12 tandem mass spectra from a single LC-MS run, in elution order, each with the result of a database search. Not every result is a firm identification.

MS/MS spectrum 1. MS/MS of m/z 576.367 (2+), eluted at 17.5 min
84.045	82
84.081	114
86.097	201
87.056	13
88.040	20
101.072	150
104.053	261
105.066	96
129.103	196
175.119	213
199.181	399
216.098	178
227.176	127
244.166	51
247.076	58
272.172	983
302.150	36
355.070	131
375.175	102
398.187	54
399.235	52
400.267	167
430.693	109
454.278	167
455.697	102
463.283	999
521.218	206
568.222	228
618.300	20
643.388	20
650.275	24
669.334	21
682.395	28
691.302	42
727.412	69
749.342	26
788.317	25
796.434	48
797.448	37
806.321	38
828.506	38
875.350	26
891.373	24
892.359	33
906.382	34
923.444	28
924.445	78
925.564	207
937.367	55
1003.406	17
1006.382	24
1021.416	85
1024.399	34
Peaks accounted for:
- immonium K-NH3, 84.081
- immonium L/I, 86.097
- immonium D, 88.040
- y1-H2O+, 129.103
- a2+, 199.181
- b2+, 227.176
- y2+, 244.166
- y8-H2O++, 454.278
- y8++, 463.283
- y5+, 643.388
- y7+, 828.506
- y8+, 925.564
Ranked matches:
  LLPGKDRKPK [probable, 90%]
Mods: none
Calculated monoisotopic mass: 1150.7186 Da
Cleavages seen: 4 of 9
Precursor neutral mass: 1150.719 Da
Order taken from the database: G4-K5, D6-K8, P9-K10

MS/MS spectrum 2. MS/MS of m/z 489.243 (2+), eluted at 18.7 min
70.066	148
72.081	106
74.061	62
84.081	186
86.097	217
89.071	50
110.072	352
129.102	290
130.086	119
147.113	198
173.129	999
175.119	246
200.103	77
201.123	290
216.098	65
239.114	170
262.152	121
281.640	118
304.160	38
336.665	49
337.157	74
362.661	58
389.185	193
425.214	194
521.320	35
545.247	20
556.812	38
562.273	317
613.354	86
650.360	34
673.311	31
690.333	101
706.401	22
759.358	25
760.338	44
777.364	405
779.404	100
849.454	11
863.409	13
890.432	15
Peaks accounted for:
- immonium L/I, 86.097
- immonium H, 110.072
- a2+, 173.129
- y1+, 175.119
- b2+, 201.123
- internal SQ, 216.098
- y2+, 262.152
- y4++, 281.640
- y5-H2O++, 336.665
- y5-NH3++, 337.157
- y6++, 389.185
- y3+, 425.214
- y4-NH3+, 545.247
- y4+, 562.273
- y5-NH3+, 673.311
- y5+, 690.333
- y6-H2O+, 759.358
- y6-NH3+, 760.338
- y6+, 777.364
Ranked matches:
  SLSQHYSR [secure, 99%]
Mods: none
Calculated monoisotopic mass: 976.4726 Da
Cleavages seen: 6 of 7
Precursor neutral mass: 976.471 Da
Order taken from the database: S1-L2

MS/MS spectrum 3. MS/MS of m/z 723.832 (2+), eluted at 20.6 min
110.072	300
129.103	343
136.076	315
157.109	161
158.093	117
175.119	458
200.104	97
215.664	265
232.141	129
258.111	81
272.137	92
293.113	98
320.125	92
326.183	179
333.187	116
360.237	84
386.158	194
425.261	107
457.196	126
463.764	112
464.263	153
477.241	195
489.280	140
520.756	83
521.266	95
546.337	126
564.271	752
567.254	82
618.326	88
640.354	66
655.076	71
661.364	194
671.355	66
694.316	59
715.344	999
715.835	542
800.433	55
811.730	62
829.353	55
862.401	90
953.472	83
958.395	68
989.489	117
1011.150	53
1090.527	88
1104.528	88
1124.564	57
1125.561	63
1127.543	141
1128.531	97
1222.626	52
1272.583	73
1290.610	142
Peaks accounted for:
- y1-H2O+, 157.109
- y1-NH3+, 158.093
- y1+, 175.119
- y2+, 232.141
- y3-NH3+, 272.137
- y5+, 489.280
- y6+, 618.326
- b7+, 829.353
- y8+, 862.401
- b8+, 958.395
- y10-H2O+, 1128.531
Ranked matches:
  NGERQDEESLGGR [probable, 90%]
Mods: none
Calculated monoisotopic mass: 1445.6495 Da
Cleavages seen: 5 of 12
Precursor neutral mass: 1445.649 Da
Order taken from the database: N1-Q5, D6-E7, S9-G11

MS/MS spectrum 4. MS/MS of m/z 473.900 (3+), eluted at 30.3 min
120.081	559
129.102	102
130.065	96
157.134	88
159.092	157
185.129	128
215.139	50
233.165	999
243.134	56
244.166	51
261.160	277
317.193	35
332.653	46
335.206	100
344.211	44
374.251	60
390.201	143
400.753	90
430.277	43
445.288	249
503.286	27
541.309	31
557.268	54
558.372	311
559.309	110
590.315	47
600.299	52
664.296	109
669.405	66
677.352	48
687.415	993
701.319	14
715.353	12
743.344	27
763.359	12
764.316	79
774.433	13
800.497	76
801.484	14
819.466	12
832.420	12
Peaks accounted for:
- y1-H2O+, 129.102
- immonium W, 159.092
- y3+, 390.201
- y4+, 503.286
- b5+, 557.268
- y5+, 590.315
- y6+, 677.352
- a6+, 715.353
- b6+, 743.344
Ranked matches:
  ERPSSWSSLDQK [probable, 90%]
Mods: none
Calculated monoisotopic mass: 1418.6790 Da
Cleavages seen: 5 of 11
Precursor neutral mass: 1418.678 Da
Order taken from the database: E1-S5, D10-K12

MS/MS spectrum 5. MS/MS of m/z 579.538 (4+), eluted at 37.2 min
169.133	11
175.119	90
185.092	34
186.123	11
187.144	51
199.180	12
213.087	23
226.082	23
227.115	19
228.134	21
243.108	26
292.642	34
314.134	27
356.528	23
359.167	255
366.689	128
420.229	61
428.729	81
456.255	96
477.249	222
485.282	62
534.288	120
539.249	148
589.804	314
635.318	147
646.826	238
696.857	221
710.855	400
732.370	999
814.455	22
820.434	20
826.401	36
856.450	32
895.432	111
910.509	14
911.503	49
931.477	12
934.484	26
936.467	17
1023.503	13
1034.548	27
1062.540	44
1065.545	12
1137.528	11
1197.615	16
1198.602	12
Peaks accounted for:
- y1+, 175.119
- internal PS, 185.092
- internal DP, 213.087
- b2-NH3+, 227.115
- internal GAV, 228.134
- internal QN, 243.108
- b6++, 292.642
- internal PSE, 314.134
- b3+, 359.167
- y6++, 366.689
- b8++, 420.229
- b9++, 477.249
- b11++, 589.804
- y5+, 635.318
- b12++, 646.826
- b13++, 710.855
- y6+, 732.370
- y7+, 895.432
- b9-NH3+, 936.467
- y9+, 1137.528
Ranked matches:
  SRDPGAVRNPQNQYPSELMR [secure, 99%]
Mods: none
Calculated monoisotopic mass: 2314.1237 Da
Cleavages seen: 10 of 19
Precursor neutral mass: 2314.123 Da
Order taken from the database: S1-D3, P4-A6, V7-R8, P10-Q11, S16-M19

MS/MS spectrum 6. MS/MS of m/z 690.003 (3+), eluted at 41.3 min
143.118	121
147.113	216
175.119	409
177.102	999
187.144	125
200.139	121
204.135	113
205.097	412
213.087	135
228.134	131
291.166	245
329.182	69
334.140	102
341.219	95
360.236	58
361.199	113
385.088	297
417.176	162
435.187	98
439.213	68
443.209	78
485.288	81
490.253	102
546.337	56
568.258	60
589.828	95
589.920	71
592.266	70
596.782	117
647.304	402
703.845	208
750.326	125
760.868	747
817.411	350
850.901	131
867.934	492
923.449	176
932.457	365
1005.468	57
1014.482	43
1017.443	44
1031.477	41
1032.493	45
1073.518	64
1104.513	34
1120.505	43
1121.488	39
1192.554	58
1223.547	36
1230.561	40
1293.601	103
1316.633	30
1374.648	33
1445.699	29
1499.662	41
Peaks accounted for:
- y1+, 147.113
- a2+, 177.102
- internal IN-CO, 200.139
- y2+, 204.135
- b2+, 205.097
- internal IN, 228.134
- y3+, 291.166
- internal TIN, 329.182
- b3+, 334.140
- internal INI, 341.219
- b4-H2O+, 417.176
- b4+, 435.187
- y11++, 596.782
- y12++, 647.304
- y13++, 703.845
- y14++, 760.868
- y15++, 817.411
- y16++, 867.934
- y17-H2O++, 923.449
- y17++, 932.457
- y11+, 1192.554
- y12+, 1293.601
Ranked matches:
  GFETINITSNRESEAQSGK [secure, 99%]
Mods: none
Calculated monoisotopic mass: 2066.9869 Da
Cleavages seen: 10 of 18
Precursor neutral mass: 2066.987 Da
Order taken from the database: G1-F2, S9-Q16

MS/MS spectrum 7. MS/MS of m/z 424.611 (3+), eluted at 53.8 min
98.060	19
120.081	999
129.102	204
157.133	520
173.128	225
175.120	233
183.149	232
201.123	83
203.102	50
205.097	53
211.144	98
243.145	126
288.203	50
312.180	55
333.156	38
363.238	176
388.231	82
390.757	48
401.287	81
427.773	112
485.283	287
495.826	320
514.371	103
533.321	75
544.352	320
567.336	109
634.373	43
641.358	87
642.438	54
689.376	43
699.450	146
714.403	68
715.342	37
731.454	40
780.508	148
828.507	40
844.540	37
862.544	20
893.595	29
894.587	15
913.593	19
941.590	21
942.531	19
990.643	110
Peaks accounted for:
- y1-H2O+, 129.102
- a2+, 157.133
- y10+++, 363.238
- y7++, 390.757
- y9++, 495.826
- y10++, 544.352
- y7+, 780.508
- y8+, 893.595
- a9+, 913.593
- b9+, 941.590
- y9+, 990.643
Ranked matches:
  ALPPLPRPVALK [probable, 90%]
Mods: none
Calculated monoisotopic mass: 1270.8125 Da
Cleavages seen: 5 of 11
Precursor neutral mass: 1270.811 Da
Order taken from the database: A1-L2, P6-V9, A10-K12

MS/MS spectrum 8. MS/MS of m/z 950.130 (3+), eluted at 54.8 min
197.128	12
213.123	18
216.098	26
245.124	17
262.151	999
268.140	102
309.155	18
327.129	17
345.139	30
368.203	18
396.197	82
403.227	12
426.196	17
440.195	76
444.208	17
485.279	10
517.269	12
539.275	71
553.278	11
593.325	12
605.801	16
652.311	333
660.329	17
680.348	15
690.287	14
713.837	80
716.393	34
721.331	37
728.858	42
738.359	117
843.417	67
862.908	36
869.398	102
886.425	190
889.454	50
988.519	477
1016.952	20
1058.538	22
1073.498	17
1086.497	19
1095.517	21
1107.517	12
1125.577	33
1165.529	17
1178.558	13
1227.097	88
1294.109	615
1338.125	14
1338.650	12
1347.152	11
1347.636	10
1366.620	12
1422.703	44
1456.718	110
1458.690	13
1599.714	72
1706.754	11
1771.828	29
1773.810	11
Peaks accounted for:
- y2-NH3+, 245.124
- y2+, 262.151
- b2+, 268.140
- a3+, 368.203
- b3+, 396.197
- y10++, 539.275
- internal PPLLGD, 593.325
- y6+, 660.329
- y13++, 713.837
- b16++, 886.425
- b9+, 988.519
- y19++, 1016.952
- y20++, 1073.498
- b10+, 1125.577
- y22++, 1178.558
- y23++, 1227.097
- b24++, 1294.109
- b13+, 1422.703
- y16-NH3+, 1706.754
- b16+, 1771.828
Ranked matches:
  (pyro)-QRQPPLLGDHPAEYGEGRGFPSVDSR [probable, 90%]
Mods: cyclisation to pyroglutamate on the N-terminus
Calculated monoisotopic mass: 2847.3689 Da
Cleavages seen: 11 of 25
Precursor neutral mass: 2847.368 Da
Order taken from the database: Q1-R2, P5-L6, G8-D9, P11-E13, Y14-E16, G17-F20, P21-D24, S25-R26

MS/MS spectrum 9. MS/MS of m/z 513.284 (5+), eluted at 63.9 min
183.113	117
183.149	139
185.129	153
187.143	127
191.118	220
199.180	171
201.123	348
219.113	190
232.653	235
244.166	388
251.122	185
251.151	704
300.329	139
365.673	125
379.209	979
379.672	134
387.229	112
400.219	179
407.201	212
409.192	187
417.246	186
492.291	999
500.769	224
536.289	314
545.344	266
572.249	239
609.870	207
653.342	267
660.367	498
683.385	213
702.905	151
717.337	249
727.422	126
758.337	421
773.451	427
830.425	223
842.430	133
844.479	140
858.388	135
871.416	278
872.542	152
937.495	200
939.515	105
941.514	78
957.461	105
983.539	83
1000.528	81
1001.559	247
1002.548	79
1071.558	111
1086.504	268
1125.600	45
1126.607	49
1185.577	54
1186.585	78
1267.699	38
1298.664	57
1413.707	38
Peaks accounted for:
- y2-NH3+, 201.123
- b2+, 251.151
- b3+, 379.209
- y7++, 387.229
- y4-NH3+, 400.219
- y4+, 417.246
- b4+, 492.291
- y5+, 545.344
- y17+++, 653.342
- y6+, 660.367
- y7+, 773.451
- y9-H2O+, 983.539
- b17-H2O++, 1000.528
- y9+, 1001.559
Ranked matches:
  LHQLLDEDLRQTVEVLDKAQAK [probable, 90%]
Mods: none
Calculated monoisotopic mass: 2561.3813 Da
Cleavages seen: 9 of 21
Precursor neutral mass: 2561.384 Da
Order taken from the database: L1-H2, D6-V13, E14-V15, A19-K22

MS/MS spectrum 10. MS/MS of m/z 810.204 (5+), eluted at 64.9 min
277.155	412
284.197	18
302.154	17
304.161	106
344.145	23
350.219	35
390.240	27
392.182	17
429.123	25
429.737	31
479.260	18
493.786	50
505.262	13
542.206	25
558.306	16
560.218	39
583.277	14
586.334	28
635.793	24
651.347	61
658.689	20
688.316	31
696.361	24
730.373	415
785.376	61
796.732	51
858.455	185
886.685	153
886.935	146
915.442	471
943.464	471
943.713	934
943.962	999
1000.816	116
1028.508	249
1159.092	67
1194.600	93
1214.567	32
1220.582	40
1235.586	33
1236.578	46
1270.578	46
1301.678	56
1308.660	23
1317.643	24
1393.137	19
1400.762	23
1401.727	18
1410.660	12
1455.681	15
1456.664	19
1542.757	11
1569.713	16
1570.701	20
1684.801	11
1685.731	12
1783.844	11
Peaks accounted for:
- b2+, 277.155
- y2+, 304.161
- internal LDD, 344.145
- b3+, 390.240
- internal YLD, 392.182
- y7++, 429.737
- y8++, 493.786
- b4+, 505.262
- y9++, 558.306
- y10++, 651.347
- internal PLEENL, 696.361
- y6+, 730.373
- y20+++, 796.732
- y7+, 858.455
- y23+++, 915.442
- y26+++, 1028.508
- y19++, 1159.092
- y20++, 1194.600
- y10+, 1301.678
- y11+, 1400.762
Ranked matches:
  LYLDDSEKPLEENLADNDKECVIVWEKKPTVEER [probable, 90%]
Mods: none
Calculated monoisotopic mass: 4045.9830 Da
Cleavages seen: 14 of 33
Precursor neutral mass: 4045.984 Da
Order taken from the database: L1-Y2, D5-K8, P9-E11, E12-L14, D16-I23, P29-E32, E33-R34

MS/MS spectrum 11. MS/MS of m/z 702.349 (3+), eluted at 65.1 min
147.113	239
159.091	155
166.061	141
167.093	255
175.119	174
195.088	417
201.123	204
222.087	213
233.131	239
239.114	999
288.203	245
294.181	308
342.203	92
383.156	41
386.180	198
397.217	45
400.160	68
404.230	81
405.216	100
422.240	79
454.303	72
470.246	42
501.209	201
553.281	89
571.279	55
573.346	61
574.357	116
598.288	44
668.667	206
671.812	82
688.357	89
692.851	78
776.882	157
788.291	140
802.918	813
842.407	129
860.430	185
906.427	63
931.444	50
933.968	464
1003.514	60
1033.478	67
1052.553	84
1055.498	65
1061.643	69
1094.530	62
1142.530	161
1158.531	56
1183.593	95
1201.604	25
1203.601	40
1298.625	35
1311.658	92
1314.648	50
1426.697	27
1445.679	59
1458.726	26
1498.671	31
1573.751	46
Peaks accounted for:
- y1+, 147.113
- b2+, 239.114
- y2+, 294.181
- b3+, 386.180
- internal HFD, 400.160
- y3-H2O+, 404.230
- y3-NH3+, 405.216
- y3+, 422.240
- internal PLMQ, 470.246
- b4+, 501.209
- y4+, 553.281
- y17+++, 668.667
- b12++, 671.812
- b14++, 776.882
- y14++, 802.918
- b15++, 842.407
- y15++, 860.430
- b16++, 906.427
- y16++, 933.968
Ranked matches:
  THFDPMGIRTDAPLMQFK [secure, 99%]
Mods: none
Calculated monoisotopic mass: 2104.0234 Da
Cleavages seen: 9 of 17
Precursor neutral mass: 2104.025 Da
Order taken from the database: P5-A12, P13-L14

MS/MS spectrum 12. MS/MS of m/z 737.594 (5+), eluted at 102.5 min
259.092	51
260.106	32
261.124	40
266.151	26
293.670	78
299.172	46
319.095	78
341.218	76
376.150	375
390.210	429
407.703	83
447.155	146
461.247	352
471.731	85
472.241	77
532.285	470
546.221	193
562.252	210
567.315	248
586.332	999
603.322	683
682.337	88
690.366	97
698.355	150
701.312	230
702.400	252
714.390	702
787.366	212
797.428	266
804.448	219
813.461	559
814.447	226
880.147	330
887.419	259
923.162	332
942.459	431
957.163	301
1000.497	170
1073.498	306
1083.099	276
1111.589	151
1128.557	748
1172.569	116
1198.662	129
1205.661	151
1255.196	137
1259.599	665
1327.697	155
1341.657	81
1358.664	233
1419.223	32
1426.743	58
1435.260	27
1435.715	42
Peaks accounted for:
- y4+, 390.210
- y5+, 461.247
- y6+, 532.285
- y7+, 603.322
- b8-NH3+, 887.419
- b25+++, 957.163
- b19++, 1083.099
Ranked matches:
  VSAIDFRDIMVTIRPHVLTPFVEECLVAAAGGTR [uncertain, 60%]
  other [uncertain, 40%]
Precursor neutral mass: 3682.934 Da

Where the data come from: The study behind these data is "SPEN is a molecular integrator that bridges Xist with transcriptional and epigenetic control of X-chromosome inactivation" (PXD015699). Material from Mus musculus was analysed. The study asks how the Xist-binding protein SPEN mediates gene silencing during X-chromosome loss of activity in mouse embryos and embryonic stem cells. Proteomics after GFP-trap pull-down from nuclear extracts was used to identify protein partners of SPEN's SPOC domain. The sample: material: nuclear extract; extract: GFP-trap immunoprecipitate. The enzyme used for digestion was trypsin. Measured on Q Exactive HF-X (HCD).